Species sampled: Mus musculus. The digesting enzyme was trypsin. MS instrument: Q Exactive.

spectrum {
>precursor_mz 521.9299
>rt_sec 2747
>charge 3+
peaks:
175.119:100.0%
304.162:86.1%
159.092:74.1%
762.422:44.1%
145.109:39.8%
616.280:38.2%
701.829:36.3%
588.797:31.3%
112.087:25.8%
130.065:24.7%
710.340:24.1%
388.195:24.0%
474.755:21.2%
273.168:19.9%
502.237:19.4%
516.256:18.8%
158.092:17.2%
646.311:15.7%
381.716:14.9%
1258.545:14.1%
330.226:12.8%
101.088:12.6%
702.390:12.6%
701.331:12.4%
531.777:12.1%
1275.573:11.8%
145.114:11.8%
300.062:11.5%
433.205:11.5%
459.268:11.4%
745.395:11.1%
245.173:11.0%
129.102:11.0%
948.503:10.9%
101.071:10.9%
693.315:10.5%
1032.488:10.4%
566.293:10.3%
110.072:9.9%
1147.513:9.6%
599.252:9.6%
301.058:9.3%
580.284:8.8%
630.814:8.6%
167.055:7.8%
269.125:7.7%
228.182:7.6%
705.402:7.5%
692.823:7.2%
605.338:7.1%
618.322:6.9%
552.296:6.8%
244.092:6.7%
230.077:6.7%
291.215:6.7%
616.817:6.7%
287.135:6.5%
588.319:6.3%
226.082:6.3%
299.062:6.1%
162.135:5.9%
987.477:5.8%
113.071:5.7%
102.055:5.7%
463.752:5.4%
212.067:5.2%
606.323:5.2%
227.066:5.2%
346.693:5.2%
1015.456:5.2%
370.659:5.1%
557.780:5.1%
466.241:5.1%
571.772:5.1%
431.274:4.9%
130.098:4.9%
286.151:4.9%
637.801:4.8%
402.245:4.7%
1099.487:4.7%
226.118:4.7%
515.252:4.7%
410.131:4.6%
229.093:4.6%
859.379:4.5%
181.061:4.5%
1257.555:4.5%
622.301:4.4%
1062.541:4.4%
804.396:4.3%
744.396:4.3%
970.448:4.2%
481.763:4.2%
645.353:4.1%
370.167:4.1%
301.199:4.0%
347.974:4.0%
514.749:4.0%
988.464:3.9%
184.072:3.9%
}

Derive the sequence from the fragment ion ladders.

With a charge of 3+, the precursor at m/z 521.9299 amounts to 1562.768 Da as a neutral molecule.

The y series goes from the C-terminus, and its starting value is water plus a proton (19.018):
y1 175.119: +156.101 = R
y2 304.162: +129.043 = E
y3 433.205: +129.043 = E
y4 705.402: +272.197 = K(+144.10)
y5 762.422: +57.020 = G
y6 948.503: +186.081 = W
y7 1062.541: +114.038 = N
The last y ion falls 501.23 short of MH+, which corresponds to an unresolved gap

b ions, from the N-terminus, starting at a proton (1.007):
b1 273.168: +272.161 = Q with the terminal +144.10
b2 388.195: +115.027 = D
b3 502.237: +114.042 = N
b4 616.280: +114.043 = N
b6 859.379: +243.099 = a gap, perhaps D + Q, or E + N, or G + W

Match = (itraq4)-QDNNWGK(itraq4)EER, mass (calc.) = 1562.768 Da.

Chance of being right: 99%
Annotation: y1 (175.12), y2 (304.16), immonium W (159.09), y5 (762.42), cleaved tag (145.11), b4 (616.28), y8++ (588.80), immonium R-NH3 (112.09), b2 (388.20), y6++ (474.76), b1 (273.17), b3 (502.24), p-NH3+++ (516.26), y1-NH3 (158.09), y9++ (646.31), y5++ (381.72), internal GK(itraq4) (330.23), y7++ (531.78), y3 (433.21), internal GK(itraq4)E (459.27), y5-NH3 (745.40), a1 (245.17), y6 (948.50), immonium Q (101.07), b7++ (566.29), b4-NH3 (599.25), y8-NH3++ (580.28), b8++ (630.81), y4 (705.40), internal DN (230.08), y2-NH3 (287.14), immonium E (102.06), b7-NH3++ (557.78), y6-NH3++ (466.24), y2-H2O (286.15), y9-NH3++ (637.80), internal K(itraq4)E (402.25), internal NN (229.09), b6 (859.38), b8-NH3++ (622.30), y7 (1062.54)